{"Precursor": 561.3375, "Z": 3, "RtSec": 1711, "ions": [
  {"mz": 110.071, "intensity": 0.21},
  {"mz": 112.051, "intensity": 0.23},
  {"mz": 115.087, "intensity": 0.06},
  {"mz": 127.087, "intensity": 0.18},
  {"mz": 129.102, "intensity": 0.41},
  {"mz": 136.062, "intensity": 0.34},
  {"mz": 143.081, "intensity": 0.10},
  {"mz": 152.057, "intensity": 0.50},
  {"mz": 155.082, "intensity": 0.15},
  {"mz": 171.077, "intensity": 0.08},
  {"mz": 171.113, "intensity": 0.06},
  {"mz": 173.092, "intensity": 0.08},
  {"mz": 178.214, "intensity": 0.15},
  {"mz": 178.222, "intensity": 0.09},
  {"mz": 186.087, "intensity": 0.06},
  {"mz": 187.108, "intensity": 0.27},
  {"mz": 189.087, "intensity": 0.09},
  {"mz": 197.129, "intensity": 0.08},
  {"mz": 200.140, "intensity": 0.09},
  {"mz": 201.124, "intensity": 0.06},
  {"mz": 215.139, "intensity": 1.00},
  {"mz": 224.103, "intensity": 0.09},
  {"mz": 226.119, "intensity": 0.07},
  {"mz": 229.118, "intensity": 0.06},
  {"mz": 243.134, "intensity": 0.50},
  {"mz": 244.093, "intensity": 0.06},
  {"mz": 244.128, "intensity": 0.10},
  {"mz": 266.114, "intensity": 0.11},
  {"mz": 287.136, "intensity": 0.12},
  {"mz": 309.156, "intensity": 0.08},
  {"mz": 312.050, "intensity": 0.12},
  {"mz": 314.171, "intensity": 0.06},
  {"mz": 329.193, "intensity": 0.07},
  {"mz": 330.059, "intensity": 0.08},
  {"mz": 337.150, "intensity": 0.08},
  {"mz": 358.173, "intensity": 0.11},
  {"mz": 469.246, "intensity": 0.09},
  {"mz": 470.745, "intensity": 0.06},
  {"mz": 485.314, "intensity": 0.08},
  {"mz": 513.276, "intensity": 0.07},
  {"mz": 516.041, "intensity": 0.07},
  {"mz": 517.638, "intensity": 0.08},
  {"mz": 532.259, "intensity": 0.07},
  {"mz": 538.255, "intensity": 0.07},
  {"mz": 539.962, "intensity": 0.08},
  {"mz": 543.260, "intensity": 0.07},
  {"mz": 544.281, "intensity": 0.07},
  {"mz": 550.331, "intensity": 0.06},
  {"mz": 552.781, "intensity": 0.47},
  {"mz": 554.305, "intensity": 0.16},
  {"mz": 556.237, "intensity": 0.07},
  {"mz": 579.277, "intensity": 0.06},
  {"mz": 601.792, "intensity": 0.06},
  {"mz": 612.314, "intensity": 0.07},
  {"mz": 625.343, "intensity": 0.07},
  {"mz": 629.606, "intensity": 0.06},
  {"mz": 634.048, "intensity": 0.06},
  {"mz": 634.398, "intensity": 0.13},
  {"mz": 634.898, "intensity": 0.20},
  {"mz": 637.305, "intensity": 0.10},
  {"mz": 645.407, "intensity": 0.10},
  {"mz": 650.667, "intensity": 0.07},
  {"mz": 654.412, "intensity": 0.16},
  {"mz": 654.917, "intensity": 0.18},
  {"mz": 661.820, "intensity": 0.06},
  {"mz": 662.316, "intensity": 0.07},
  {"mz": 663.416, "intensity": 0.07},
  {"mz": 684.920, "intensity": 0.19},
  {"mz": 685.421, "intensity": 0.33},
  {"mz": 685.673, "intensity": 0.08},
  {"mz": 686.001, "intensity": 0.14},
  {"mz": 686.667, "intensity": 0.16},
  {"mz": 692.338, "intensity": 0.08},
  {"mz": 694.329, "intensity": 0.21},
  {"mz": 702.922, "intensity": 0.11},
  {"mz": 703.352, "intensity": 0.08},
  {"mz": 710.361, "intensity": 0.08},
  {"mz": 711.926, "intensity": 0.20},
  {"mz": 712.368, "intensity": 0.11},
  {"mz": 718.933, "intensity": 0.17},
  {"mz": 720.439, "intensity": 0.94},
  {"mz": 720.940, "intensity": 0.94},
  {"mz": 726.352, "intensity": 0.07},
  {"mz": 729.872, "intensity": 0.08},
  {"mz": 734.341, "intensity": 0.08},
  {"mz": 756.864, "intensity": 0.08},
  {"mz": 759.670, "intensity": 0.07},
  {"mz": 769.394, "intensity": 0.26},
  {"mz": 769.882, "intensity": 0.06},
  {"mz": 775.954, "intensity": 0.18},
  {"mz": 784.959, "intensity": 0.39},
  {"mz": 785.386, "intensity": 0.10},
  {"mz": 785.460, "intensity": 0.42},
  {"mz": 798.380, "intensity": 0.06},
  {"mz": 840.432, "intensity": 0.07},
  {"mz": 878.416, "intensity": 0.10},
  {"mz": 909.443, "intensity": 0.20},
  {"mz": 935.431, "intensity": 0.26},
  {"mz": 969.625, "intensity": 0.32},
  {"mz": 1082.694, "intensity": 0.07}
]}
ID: LEATGQLPVKKGKAKN (confidence 0.90)
Mass error: +1.2 ppm
Matched intensity: 37%
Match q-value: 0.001
Protein: Elongation factor G, mitochondrial (GFM1, Q96RP9)
Order not fixed by the main ion series: G5-L7, P8-K10, K11-N16
Peak assignments:
215.139  a2
720.940  y14^2+ iso1
720.439  y14^2+
243.134  b2
785.460  y15^2+ iso1
784.959  y15^2+
969.625  y9
711.926  y14-NH3^2+
684.920  y13^2+
775.954  y15-H2O^2+
634.398  y12^2+
287.136  internal TGQ
358.173  internal ATGQ
244.128  y2-NH3
645.407  y6
485.314  y9^2+
314.171  b3

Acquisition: Organism of origin: Homo sapiens. Sample conditions: extract: HLA-I bound peptides (immunoprecipitation). Prep note: protease digestion skipped. Which instrument and fragmentation? Orbitrap Fusion Lumos and HCD.